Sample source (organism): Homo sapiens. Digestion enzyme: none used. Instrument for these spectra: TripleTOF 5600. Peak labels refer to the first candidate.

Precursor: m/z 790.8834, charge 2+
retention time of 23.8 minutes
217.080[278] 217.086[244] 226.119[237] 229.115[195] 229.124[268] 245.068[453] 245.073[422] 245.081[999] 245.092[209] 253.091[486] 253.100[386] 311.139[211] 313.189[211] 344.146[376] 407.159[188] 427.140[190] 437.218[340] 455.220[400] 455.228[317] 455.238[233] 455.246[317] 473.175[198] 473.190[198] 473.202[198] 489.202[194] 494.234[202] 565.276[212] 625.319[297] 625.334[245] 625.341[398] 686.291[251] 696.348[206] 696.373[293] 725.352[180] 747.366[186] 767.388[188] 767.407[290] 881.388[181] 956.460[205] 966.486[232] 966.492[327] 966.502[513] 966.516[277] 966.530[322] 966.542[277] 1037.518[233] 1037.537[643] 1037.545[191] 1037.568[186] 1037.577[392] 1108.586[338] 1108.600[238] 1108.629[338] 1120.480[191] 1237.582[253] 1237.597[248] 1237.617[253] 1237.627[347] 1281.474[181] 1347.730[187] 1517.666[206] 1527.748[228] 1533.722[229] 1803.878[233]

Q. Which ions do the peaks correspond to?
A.
455.228 y4
625.334 y6
696.373 y7
767.407 y8
966.502 y10
1037.537 y11
1108.586 y12
1237.617 y13
245.073 b2
344.146 b3
473.190 b4
686.291 b7
437.218 y4-H2O
217.080 a2
313.189 internal AAGI

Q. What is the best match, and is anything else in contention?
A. DEVEAAAQAAGIHDAI
P(correct): 0.99